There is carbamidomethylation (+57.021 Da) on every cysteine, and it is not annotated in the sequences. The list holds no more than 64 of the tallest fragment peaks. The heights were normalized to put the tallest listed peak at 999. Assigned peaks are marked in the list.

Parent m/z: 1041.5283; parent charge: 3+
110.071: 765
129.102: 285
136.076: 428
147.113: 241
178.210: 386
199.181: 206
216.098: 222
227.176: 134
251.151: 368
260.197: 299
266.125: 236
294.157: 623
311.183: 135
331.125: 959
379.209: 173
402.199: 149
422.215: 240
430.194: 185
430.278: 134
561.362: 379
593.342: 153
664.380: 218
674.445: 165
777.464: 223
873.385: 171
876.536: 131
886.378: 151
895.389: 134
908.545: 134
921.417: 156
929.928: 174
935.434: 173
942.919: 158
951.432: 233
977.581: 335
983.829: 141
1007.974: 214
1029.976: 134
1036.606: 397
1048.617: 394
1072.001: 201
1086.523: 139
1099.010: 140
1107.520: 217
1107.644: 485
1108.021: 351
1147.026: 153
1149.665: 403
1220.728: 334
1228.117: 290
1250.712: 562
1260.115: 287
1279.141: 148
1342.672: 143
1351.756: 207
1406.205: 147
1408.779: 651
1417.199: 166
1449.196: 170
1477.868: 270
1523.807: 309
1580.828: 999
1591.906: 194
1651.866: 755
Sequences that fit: none found
Measured neutral mass: 3121.563 Da

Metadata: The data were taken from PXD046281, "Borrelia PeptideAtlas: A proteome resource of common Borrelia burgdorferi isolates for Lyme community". Sample: Borreliella burgdorferi. Conditions of this sample: run type: fraction series; strain: B31-5A4; extract: total proteome, high pH reversed-phase fractionation; fraction: fraction 9.